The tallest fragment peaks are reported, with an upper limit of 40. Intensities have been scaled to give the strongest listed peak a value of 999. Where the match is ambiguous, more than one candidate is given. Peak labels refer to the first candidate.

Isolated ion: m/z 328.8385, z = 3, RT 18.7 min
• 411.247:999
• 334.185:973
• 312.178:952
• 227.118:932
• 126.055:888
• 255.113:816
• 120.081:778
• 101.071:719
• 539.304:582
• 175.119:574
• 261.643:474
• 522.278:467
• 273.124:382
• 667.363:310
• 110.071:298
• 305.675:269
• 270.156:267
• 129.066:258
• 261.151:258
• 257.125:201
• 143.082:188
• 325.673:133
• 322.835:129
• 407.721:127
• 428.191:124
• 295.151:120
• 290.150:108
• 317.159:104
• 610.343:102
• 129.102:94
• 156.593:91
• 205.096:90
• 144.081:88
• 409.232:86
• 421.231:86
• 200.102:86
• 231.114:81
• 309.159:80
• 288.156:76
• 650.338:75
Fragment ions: imm(Q) at 101.071, imm(H) at 110.071, imm(F) at 120.081, int GA at 129.066, a1 at 143.082, y2 2+ at 156.593, y1 at 175.119, int AQ at 200.102, int FG at 205.096, int GAQ at 257.125, y4-NH3 2+ at 261.643, y4 2+ at 270.156, a2 at 290.150, y2-NH3 at 295.151, y5 2+ at 305.675, y2 at 312.178, p-H2O 3+ at 322.835, y6-NH3 2+ at 325.673, y6 2+ at 334.185, y7 2+ at 407.721, y3 at 411.247, b4-H2O at 428.191, y4-NH3 at 522.278, y4 at 539.304, y5 at 610.343, y6-NH3 at 650.338, y6 at 667.363
Candidates:
  [Acetyl]-QFGAQVHR (99%)
Molecular formula: C43H65N15O12; Calculated monoisotopic mass: 983.4937 Da; Precursor mass error: -0.0 ppm; Explained intensity: 70%; Source protein: N-acylneuraminate cytidylyltransferase (CMAS, Q8NFW8)

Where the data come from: Species sampled: Homo sapiens. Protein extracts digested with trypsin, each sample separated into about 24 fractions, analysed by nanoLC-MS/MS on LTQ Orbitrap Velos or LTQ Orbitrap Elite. Digest: trypsin. Spectra were acquired by HCD fragmentation.